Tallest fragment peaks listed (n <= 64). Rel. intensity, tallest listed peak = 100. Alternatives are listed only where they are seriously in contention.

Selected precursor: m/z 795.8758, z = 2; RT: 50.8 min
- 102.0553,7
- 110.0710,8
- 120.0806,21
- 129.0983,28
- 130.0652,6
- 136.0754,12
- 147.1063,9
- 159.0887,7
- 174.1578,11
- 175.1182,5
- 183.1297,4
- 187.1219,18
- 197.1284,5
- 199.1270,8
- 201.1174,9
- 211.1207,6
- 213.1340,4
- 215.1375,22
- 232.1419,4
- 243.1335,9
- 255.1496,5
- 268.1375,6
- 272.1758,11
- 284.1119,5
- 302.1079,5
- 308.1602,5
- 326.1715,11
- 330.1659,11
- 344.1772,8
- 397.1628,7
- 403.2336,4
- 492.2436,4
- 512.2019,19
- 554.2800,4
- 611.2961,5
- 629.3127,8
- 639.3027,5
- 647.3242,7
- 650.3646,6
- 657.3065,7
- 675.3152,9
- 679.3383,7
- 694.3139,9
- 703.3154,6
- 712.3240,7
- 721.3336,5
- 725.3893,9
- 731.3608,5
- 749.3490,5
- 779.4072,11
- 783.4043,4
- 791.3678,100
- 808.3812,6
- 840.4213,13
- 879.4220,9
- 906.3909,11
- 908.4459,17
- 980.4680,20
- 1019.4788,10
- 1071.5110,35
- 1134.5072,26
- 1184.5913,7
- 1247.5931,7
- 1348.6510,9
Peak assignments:
  175.1182 y1
  650.3646 y5
  779.4072 y6
  908.4459 y7
  1071.5110 y8
  1184.5913 y9
  302.1079 b3-H2O
  102.0553 immonium E
  120.0806 immonium F
  136.0754 immonium Y
Best hit: FGDSLYEEFQISR
P(correct): 99%
Close rivals: -
Molecular formula: C72H103N17O24 | Error: +0.5 ppm | Explained intensity: 18% | Cleavages seen: 6 of 12 | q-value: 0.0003 | Observed mass: 1589.737 Da | Order not fixed by the main ion series: F1-S4, F9-S12

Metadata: The enzyme used for digestion was trypsin.